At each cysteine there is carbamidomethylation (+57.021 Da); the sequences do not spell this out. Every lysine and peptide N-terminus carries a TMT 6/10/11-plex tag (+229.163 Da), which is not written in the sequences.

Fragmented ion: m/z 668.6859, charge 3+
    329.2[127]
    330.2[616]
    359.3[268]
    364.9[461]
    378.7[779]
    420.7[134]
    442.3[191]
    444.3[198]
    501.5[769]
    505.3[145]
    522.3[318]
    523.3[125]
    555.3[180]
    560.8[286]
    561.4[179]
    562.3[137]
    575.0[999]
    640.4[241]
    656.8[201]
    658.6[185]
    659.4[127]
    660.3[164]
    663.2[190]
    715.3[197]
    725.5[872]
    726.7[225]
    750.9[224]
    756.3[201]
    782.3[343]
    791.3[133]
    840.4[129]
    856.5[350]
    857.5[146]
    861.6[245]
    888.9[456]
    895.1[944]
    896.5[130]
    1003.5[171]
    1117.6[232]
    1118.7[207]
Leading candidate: EYPHMNFMGLLIGPR
Reliability: 0.99
PTMs: only the fixed ones | Calculated monoisotopic mass: 2003.0324 Da | Protein match: Branchpoint-bridging protein (PAPYR_5399, A0ABQ8UMD6) | Residues: 152-166 | Neutral mass: 2003.036 Da | Residues the ladder does not order: P3-H4, G9-L10, G13-R15
Labelled peaks:
b7²⁺	575.0
b10²⁺ or y7	725.5
b4²⁺	378.7
b6²⁺	501.5
y8	856.5
b11²⁺	782.3
b2	522.3
b1	359.3
b8²⁺	640.4
y10	1117.6
y10+i	1118.7
b4	756.3
b5²⁺	444.3
y4	442.3
y5	555.3
y9	1003.5
y8+i	857.5
y3	329.2
b2+i	523.3

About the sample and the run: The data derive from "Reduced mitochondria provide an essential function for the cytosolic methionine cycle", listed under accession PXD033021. This one is from Paratrimastix pyriformis. Sample conditions: material: cells; tmt channels: differential centrifugation subcellular fractions (LOPIT). Protease for the digest: trypsin. Fragmentation was carried out by CID, with Orbitrap Fusion as the instrument. MS2 resolution: low (0.5 m/z tolerance).